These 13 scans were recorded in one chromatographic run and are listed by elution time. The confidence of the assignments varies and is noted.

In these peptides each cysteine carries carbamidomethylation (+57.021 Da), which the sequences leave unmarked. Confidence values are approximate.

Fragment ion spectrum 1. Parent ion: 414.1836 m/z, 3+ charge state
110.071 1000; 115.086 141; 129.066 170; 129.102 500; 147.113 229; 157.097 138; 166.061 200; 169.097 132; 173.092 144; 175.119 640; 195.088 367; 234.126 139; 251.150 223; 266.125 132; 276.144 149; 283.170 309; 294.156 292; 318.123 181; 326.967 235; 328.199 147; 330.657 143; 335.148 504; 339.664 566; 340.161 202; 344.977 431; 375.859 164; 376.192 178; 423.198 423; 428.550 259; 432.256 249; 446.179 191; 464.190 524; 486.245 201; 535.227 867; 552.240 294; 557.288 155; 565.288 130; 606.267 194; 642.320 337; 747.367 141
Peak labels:
175.119 y1 +R
335.148 y2 +C
464.190 y3 +E
535.227 y4 +A
606.267 y5 +A
195.088 b2 +HG
294.156 b3 +V
423.198 b4 +E
552.240 b5 +E
318.123 y2-NH3
446.179 y3-H2O
276.144 b3-H2O
129.102 int GV-CO
157.097 int GV
110.071 imm(H)
Possible identities:
  HGVEET[Dehydrated]AAECR, 90%

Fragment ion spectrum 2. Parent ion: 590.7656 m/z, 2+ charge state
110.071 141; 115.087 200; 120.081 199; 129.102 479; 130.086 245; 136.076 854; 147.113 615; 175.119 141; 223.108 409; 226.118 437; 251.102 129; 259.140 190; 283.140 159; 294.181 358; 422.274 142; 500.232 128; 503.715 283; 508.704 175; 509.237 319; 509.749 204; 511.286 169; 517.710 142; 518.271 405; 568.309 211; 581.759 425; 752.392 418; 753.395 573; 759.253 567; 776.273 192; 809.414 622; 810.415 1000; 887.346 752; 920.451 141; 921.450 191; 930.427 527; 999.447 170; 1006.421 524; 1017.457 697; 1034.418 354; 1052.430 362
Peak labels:
147.113 y1 +K
294.181 y2 +F
422.274 y3 +K
930.427 y8
1017.457 y9 +S
509.237 y9^2
251.102 b2 +YS
759.253 b7
887.346 b8 +K
1034.418 b9 +F
517.710 b9^2
129.102 y1-H2O
130.086 y1-NH3
999.447 y9-H2O
500.232 y9-H2O^2
508.704 b9-H2O^2
223.108 a2
1006.421 a9
581.759 precursor-H2O^2
120.081 imm(F)
136.076 imm(Y)
Possible identities:
  YSGQEGDKFK with a sodium ion in place of a proton (+21.982 Da); the site is not settled, 90%

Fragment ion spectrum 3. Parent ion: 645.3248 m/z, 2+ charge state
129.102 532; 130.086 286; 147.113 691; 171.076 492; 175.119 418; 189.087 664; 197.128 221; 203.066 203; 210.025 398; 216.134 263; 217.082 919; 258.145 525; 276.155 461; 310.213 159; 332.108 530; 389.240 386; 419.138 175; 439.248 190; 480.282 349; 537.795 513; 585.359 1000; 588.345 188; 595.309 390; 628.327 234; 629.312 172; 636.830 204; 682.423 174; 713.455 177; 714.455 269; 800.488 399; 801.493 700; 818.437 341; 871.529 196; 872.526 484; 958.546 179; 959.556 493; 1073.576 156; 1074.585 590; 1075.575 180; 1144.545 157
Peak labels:
147.113 y1 +K
276.155 y2 +E
389.240 y3 +L
585.359 y5 +PV
713.455 y6 +K
800.488 y7 +S
871.529 y8 +A
958.546 y9 +S
1073.576 y10 +D
217.082 b2 +TD
332.108 b3 +D
419.138 b4 +S
129.102 y1-H2O
130.086 y1-NH3
258.145 y2-H2O
189.087 a2
197.128 int PV
203.066 int DS
216.134 int SK
310.213 int PVL
Possible identities:
  TDDSASKPVLEK, 90%

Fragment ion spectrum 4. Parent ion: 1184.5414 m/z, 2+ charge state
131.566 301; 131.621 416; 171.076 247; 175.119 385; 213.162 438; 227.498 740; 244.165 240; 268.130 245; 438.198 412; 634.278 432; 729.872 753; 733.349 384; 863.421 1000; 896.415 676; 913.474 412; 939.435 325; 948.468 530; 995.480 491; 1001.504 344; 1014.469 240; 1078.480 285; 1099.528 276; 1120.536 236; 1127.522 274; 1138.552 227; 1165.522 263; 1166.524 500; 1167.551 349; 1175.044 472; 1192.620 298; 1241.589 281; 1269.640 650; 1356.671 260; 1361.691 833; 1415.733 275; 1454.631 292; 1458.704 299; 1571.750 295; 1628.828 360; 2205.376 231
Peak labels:
1454.631 y13
1127.522 y21^2
213.162 b2 +LV
913.474 b9
1099.528 b11 +GE
1269.640 b13 +GL
1356.671 b14 +S
1571.750 b16 +SQ
1138.552 b12-H2O
1175.044 precursor-H2O^2
Possible identities:
  LVVSGADRDGEGLSSQCECSIK selected as M+1, 90%

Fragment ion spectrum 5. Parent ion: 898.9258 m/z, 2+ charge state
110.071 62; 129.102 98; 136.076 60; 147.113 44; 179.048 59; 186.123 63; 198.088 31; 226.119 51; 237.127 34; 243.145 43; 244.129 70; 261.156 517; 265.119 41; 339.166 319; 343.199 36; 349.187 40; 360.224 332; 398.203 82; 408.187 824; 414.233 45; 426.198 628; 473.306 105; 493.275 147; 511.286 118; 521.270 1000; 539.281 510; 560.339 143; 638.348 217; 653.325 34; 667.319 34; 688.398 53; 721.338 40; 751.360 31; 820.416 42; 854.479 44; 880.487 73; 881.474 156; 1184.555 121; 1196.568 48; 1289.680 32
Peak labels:
179.048 y1 +C
1184.555 y11
265.119 b2 +YT
1196.568 b11
667.319 b12^2 +H
751.360 b14-H2O^2
237.127 a2
110.071 imm(H)
136.076 imm(Y)
Possible identities:
  YTYGKPMQGVAHVSVC, 55%
  something else, 45%

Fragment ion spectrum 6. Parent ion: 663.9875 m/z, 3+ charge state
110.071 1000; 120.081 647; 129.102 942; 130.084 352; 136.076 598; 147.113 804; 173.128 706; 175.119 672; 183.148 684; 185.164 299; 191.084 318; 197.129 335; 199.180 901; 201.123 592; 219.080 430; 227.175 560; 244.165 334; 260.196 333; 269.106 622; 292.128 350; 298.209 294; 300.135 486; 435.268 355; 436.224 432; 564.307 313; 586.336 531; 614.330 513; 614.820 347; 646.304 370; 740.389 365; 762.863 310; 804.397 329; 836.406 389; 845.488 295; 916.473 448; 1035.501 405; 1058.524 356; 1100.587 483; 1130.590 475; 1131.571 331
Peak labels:
147.113 y1 +K
260.196 y2 +L
845.488 y8
762.863 y15^2
836.406 y16^2 +F
219.080 b2 +MS
129.102 y1-H2O
130.084 y1-NH3
300.135 b3-H2O
191.084 a2
298.209 int ALI
110.071 imm(H)
120.081 imm(F)
Possible identities:
  MSVFGHSM[Oxidation]GGHGALICALK selected as M+1, 90%

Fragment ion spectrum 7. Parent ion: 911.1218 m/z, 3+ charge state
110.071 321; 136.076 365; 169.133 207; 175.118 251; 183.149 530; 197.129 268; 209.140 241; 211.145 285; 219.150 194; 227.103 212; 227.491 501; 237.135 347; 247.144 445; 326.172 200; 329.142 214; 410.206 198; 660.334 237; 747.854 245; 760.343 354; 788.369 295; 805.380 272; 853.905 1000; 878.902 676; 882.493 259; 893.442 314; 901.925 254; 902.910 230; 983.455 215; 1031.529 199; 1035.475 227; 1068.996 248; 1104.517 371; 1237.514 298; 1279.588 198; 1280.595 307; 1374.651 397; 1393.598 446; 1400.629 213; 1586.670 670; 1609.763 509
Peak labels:
175.118 y1 +R
760.343 y6
1279.588 y11
227.103 b2 +EP
893.442 b8
1374.651 y12-H2O
1609.763 y14-NH3
805.380 y14-NH3^2
660.334 b12-H2O^2
326.172 int EVP
110.071 imm(H)
136.076 imm(Y)
1280.595 y11+i
Possible identities:
  EPNAEVPRPIPHIGADYIPTEEER selected as M+2, 30%
  something else, 70%

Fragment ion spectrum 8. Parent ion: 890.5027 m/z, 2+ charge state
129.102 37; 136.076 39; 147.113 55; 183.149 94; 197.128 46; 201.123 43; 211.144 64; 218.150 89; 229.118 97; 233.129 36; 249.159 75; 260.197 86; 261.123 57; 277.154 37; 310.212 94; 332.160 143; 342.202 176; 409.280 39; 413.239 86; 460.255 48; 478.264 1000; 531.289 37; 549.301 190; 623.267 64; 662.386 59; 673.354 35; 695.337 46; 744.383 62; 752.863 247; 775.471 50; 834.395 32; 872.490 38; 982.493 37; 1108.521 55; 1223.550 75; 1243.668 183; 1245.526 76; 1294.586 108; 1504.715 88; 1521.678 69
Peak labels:
147.113 y1 +K
260.197 y2 +I
201.123 b2 +SL
662.386 b6
775.471 b7 +L
129.102 y1-H2O
Possible identities:
  SLVKSFLACLDGKTIK, 75%
  something else, 25%

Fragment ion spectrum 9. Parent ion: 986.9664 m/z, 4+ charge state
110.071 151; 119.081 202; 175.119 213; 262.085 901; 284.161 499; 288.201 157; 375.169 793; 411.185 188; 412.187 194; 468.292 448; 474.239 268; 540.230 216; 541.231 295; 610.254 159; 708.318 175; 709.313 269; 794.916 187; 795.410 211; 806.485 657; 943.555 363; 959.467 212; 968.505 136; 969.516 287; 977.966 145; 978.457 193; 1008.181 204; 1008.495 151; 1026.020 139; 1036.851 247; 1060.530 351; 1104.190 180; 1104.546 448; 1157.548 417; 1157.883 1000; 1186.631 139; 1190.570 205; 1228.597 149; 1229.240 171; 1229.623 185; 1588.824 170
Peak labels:
175.119 y1 +R
468.292 y4 +PPV
806.485 y7 +PLQ
943.555 y8 +H
1186.631 y10 +QD
1588.824 y14
794.916 y14^2
1026.020 y18^2
1229.623 y21^2 +HLR[Deamidated]
1104.546 y28^3
1157.883 y29^3 +C
1228.597 y31^3 +LV
262.085 b2 +TC
375.169 b3 +L
474.239 b4 +V
968.505 y17-H2O^2
110.071 imm(H)
Possible identities:
  TCLVCMASFCQEHLR[Deamidated]PHLDSPAFQDHPLQPPVR, 25%
  TCLVCMASFCQEHLRPHLDSPAFQDHPLQPPVR selected as M+1, 5%
  TCLVCMASFCQ[Deamidated]EHLRPHLDSPAFQDHPLQPPVR, 5%
  something else, 65%

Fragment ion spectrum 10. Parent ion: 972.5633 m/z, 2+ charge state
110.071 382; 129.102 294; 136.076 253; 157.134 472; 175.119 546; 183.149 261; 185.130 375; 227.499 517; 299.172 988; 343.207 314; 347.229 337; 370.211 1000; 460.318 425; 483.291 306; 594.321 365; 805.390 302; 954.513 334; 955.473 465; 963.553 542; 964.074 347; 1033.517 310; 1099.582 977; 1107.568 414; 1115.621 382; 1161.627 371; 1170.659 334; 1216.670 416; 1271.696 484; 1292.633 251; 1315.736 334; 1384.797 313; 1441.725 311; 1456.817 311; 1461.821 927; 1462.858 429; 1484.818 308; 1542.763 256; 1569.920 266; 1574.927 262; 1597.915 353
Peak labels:
347.229 y3 +TVK
460.318 y4 +L
1461.821 y13
1574.927 y14 +L
185.130 b2 +AL
299.172 b3 +N
370.211 b4 +A
483.291 b5 +L
805.390 b8 +GQD[Cation:Na]
1033.517 b10 +VE
1484.818 b14
1597.915 b15 +L
129.102 y1-H2O
157.134 a2
1456.817 a14
963.553 precursor-H2O^2
Possible identities:
  ALNALGQDVEKPLILTVK and a sodium ion in place of a proton (+21.982 Da), position not fixed by the fragments, 40%
  something else, 60%

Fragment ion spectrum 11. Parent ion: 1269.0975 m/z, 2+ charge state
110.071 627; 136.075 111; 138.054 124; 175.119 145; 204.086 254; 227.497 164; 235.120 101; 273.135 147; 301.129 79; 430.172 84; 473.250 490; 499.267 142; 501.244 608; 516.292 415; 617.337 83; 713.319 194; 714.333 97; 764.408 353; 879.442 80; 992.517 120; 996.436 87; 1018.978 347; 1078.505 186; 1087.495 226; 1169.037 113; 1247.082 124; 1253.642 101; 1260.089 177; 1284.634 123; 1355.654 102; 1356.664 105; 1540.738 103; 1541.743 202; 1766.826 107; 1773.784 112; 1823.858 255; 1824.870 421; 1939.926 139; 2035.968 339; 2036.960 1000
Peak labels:
175.119 y1 +R
516.292 y4 +PPF
617.337 y5 +T
764.408 y6 +F
879.442 y7 +D
992.517 y8 +I
1284.634 y10 +YE
1355.654 y11 +A
1540.738 y13 +GQ
1766.826 y15 +PE
1823.858 y16 +G
2035.968 y18 +PD
501.244 b4
713.319 b6 +PD
996.436 b9 +GPE
499.267 y4-NH3
1078.505 y19-NH3^2
473.250 a4
1260.089 precursor-NH3^2
235.120 int HP
273.135 int YH-CO
301.129 int YH
110.071 imm(H)
136.075 imm(Y)
1356.664 y11+i
1541.743 y13+i
1824.870 y16+i
2036.960 y18+i
Possible identities:
  VTYHPDGPEGQAYEIDFTPPFR selected as M+1, 98%

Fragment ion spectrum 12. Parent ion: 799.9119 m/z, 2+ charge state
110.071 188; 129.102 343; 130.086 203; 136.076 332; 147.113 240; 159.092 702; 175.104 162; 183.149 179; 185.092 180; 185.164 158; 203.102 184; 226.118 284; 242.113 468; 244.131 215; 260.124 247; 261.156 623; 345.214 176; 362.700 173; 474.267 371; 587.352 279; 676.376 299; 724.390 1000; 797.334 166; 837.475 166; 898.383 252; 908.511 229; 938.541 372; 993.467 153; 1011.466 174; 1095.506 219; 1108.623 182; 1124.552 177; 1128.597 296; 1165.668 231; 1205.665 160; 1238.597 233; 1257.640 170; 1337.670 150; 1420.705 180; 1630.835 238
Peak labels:
147.113 y1 +K
261.156 y2 +N
474.267 y5 +GGV
587.352 y6 +L
938.541 y9 +HTI
1165.668 y12 +GGL
676.376 y13^2 +W
797.334 b7
898.383 b8 +T
1011.466 b9 +I
1124.552 b10 +L
1238.597 b12 +GG
1337.670 b13 +V
129.102 y1-H2O
130.086 y1-NH3
244.131 y2-NH3
993.467 b9-H2O
110.071 imm(H)
159.092 imm(W)
Possible identities:
  MDWGGLHTILGGVNK selected as M+1, 99%

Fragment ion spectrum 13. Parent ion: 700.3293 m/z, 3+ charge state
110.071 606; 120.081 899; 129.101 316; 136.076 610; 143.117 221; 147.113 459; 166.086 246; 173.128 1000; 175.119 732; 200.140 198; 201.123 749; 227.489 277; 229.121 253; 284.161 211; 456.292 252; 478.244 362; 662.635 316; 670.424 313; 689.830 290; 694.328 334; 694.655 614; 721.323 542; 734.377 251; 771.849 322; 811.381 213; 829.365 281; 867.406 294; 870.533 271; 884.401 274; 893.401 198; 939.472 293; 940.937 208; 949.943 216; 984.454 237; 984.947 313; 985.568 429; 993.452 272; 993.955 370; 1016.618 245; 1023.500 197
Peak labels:
175.119 y1 +R
478.244 y4 +MAT
721.323 y6 +QD
771.849 y14^2
829.365 y15^2 +D
893.401 y16^2 +Q
949.943 y17^2 +L
993.452 y18^2 +S
662.635 y18^3
201.123 b2 +LS
940.937 y17-H2O^2
984.454 y18-H2O^2
984.947 y18-NH3^2
173.128 a2
694.328 precursor-H2O^3
694.655 precursor-NH3^3
993.955 y18^2+i
Possible identities:
  LSLQDAVSQGLIDQDMATR and a calcium ion in place of two protons (+37.947 Da), position not fixed by the fragments, 40%
  something else, 60%

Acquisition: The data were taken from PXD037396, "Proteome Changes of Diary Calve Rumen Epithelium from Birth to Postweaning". The sample analysed here came from Bos taurus. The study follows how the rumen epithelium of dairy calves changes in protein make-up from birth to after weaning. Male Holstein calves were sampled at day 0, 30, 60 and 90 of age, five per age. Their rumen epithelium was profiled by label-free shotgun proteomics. Rumen epithelium ground in liquid nitrogen, lysed in urea buffer, reduced, alkylated, acetone precipitated, trypsin digested and C18 desalted. Label-free nanoLC-MS/MS on a C18 column with a Q Exactive HF, data-dependent top-40 HCD. Sample conditions: strain: Holstein; material: rumen epithelium. Protein digestion was performed with trypsin. Tandem mass spectra were obtained on Q Exactive HF by means of HCD fragmentation.